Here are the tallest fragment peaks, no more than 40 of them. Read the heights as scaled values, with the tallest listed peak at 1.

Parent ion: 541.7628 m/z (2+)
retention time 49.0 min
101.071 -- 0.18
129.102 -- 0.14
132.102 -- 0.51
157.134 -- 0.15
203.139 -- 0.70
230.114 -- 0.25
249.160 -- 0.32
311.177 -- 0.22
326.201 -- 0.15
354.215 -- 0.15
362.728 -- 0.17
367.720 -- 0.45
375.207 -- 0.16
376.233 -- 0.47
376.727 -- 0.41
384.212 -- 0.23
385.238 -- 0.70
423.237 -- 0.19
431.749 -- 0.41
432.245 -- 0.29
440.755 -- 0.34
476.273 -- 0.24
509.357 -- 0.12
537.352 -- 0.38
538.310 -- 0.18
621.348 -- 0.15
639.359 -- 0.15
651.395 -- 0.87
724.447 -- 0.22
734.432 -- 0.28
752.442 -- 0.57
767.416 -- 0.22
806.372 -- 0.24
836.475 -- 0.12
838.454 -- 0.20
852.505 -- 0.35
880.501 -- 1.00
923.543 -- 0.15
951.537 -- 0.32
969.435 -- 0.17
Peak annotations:
- y1, 132.102
- a2, 249.160
- y7, 806.372
- y8, 969.435
Putative peptide: IYNGDMEKI
Match confidence: probable
Could also be: none found
Modified residues: none
Formula: C47H75N11O16S
Theoretical neutral mass: 1081.5114 Da
Share of listed intensity explained: 10%
Backbone bonds with an ion: 3 of 8
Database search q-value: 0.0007
Taxon: Homo sapiens
Stretches of unproven order: N3-K8

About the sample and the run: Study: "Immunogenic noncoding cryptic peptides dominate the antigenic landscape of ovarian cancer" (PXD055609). Organism of origin: Homo sapiens. The sample: clinical group: metastatic ovarian cancer; extract: HLA class I immunopeptidome. Data were acquired on peptides that had not been treated with a protease. Instrument and fragmentation method: Orbitrap Eclipse, HCD.